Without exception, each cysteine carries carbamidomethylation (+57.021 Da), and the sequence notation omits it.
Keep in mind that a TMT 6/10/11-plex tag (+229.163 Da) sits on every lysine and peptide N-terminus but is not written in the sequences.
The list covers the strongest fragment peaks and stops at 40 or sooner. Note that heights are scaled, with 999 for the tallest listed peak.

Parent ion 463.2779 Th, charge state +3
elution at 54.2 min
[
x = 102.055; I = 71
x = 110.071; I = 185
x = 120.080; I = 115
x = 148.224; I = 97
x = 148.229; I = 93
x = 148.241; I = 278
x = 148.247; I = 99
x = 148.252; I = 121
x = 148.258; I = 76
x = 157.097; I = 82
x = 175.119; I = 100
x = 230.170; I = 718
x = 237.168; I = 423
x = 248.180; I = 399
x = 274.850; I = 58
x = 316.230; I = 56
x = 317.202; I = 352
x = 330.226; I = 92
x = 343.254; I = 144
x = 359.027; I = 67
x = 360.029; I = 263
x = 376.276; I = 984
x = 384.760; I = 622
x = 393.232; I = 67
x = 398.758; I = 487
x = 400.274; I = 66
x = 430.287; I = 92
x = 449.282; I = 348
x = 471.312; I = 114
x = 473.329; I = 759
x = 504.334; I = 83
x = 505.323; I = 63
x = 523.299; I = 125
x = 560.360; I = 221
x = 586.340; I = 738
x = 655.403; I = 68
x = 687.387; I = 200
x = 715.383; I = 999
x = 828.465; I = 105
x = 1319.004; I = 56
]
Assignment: LGADEISPK
Confidence: near certain
Mods: only the fixed ones
Calculated monoisotopic mass: 1386.8124 Da
Bond coverage: 8 of 8
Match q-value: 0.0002
Protein: Myosin IC (MYO1C, A0ABI8ALD7)
Organism: Felis catus
Order not fixed by the main ion series: none
Peak annotations:
102.055: immonium E
230.170: tag ion
237.168: y2++
343.254: b1
376.276: y1
393.232: y5-NH3++
400.274: b2
471.312: b3
473.329: y2
560.360: y3
586.340: b4
687.387: a5
715.383: b5
828.465: b6

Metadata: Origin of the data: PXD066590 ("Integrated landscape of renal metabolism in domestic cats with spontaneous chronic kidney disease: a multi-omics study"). The sample analysed here came from Felis catus. Recorded for this sample: material: kidney medulla. Cleaved with trypsin. Analysis was carried out on Orbitrap Fusion Lumos.